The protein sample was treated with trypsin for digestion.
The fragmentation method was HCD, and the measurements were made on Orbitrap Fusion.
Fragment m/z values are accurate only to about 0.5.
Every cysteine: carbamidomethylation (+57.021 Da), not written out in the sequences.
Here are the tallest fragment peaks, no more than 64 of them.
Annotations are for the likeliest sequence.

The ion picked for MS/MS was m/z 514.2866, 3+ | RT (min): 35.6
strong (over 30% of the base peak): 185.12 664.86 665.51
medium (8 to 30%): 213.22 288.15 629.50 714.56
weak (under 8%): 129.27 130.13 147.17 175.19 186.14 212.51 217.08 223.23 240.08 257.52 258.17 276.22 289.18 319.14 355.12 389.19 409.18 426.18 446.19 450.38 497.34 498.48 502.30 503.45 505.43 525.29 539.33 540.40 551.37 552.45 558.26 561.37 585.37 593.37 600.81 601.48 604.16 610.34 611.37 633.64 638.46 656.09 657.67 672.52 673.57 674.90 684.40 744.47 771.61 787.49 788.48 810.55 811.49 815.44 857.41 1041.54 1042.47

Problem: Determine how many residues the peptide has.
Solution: Its length is 15 residues.

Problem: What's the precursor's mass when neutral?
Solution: Applying (m/z − 1.00728) × 3 yields 1539.838 Da.

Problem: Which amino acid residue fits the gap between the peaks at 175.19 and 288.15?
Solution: A gap of 112.96 fits leucine or isoleucine (L/I), residue mass 113.08.

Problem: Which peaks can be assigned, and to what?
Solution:
- 175.19: y(1)
- 288.15: y(2)
- 585.37: y(5)
- 771.61: y(7)
- 629.50: y(12)^2
- 664.86: y(13)^2
- 714.56: y(14)^2
- 213.22: b(2)
- 857.41: b(9)
- 497.34: y(4)-NH3
- 185.12: a(2)

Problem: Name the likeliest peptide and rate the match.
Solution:
  LVAGTRGDSVAPELR (confident, 99%)

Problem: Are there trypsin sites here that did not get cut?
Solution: It contains 1, located after R6.

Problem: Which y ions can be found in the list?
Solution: y1, y2, y5, y7, y12, y13 and y14.

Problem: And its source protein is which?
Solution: AAA family ATPase (BK022_25180, A0A1S1P0Q3), residues 241 to 255.